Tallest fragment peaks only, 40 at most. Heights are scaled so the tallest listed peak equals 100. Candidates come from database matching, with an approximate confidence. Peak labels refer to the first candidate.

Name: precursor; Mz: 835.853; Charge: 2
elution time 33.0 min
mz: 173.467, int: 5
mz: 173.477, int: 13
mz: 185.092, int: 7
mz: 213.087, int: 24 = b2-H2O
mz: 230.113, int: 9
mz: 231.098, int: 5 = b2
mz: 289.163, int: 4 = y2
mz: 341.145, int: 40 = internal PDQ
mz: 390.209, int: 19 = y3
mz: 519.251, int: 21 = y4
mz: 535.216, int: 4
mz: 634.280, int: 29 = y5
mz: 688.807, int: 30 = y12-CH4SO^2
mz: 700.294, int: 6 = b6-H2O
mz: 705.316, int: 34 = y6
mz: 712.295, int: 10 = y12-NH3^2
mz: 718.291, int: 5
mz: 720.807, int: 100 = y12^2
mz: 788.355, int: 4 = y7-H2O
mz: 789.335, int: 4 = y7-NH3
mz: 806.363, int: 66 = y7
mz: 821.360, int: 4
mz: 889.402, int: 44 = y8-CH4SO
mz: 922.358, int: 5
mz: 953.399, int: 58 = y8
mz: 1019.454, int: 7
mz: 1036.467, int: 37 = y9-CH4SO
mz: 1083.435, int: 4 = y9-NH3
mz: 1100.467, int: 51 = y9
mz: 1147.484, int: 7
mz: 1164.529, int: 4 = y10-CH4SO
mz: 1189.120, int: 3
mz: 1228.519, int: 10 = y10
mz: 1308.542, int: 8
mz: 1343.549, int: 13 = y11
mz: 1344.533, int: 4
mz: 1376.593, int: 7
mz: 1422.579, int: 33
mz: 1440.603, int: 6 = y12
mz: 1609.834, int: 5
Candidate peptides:
#1 ETPDQFM(+15.99)TADETRN (0.99)
Modifications: oxidation on M7; Calculated mass: 1669.6890 Da; Explained intensity: 83%; Bond coverage: 11 of 13; Source protein: CD44 antigen (CD44, P16070); Position in protein: 719-732

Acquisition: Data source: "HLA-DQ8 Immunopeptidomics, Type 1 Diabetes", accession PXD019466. Species: Homo sapiens. Experimental condition: material: B lymphoblastoid cells (EBV-transformed), HLA-DQ8 immunopurified peptides; extract: anti-HLA-DQ immunoaffinity, acid elution. Protease digestion: not performed. The instrument in this experiment was Orbitrap Fusion.